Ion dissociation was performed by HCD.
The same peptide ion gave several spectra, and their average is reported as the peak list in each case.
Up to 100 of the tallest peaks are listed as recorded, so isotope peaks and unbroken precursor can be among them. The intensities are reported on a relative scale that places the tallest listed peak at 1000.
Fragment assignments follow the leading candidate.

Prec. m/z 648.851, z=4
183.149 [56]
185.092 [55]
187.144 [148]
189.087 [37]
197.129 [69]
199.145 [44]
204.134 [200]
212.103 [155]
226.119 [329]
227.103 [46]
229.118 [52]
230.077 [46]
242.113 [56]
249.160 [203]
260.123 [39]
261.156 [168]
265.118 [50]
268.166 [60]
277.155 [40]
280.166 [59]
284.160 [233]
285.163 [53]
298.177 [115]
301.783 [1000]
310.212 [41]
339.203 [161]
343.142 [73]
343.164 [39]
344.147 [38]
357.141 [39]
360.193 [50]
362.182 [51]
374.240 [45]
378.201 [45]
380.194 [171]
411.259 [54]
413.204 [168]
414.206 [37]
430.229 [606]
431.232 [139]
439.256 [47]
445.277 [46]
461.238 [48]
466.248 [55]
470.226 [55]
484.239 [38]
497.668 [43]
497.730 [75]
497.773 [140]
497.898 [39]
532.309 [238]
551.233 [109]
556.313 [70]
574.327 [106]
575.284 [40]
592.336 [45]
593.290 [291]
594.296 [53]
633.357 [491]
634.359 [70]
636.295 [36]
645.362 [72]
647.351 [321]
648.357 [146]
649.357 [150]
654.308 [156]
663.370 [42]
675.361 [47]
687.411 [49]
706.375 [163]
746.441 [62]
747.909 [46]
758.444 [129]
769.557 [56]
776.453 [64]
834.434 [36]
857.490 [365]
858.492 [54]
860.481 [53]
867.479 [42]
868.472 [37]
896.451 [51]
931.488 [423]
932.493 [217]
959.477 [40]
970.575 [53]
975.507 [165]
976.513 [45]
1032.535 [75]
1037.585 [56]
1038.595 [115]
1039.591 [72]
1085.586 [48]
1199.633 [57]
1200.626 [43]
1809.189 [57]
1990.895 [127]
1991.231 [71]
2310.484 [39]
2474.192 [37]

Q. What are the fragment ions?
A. 204.134 = y2, 242.113 = int. SAT-H2O, 249.160 = a2, 260.123 = int. SAT, 277.155 = b2, 280.166 = int. PSL-H2O, 298.177 = int. PSL, 339.203 = int. PQI, 360.193 = b3-H2O, 378.201 = b3, 413.204 = y4-NH3, 414.206 = y4-NH3 13C, 430.229 = y4, 431.232 = y4 13C, 466.248 = y8²⁺, 574.327 = b5-H2O, 575.284 = y5-H2O, 592.336 = b5, 593.290 = y5, 594.296 = y5 13C, 687.411 = b6-H2O, 706.375 = y6, 758.444 = b7-H2O, 776.453 = b7, 834.434 = y7, 931.488 = y8, 932.493 = y8 13C, 1032.535 = y9

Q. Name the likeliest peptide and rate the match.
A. IYTLTLAPSLDSATITPQIYPEGK
Certainty: very strong, 98%

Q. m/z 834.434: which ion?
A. At m/z 834.434: y7, corresponding to the last 7 residues (QIYPEGK), charge 1+.

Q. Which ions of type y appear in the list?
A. y2, y4, y5, y6, y7, y8 and y9.

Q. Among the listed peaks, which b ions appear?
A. b2, b3, b5 and b7.

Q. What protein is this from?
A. ATP-dependent 6-phosphofructokinase isozyme 2 (pfkB, P06999), residues 4 to 27.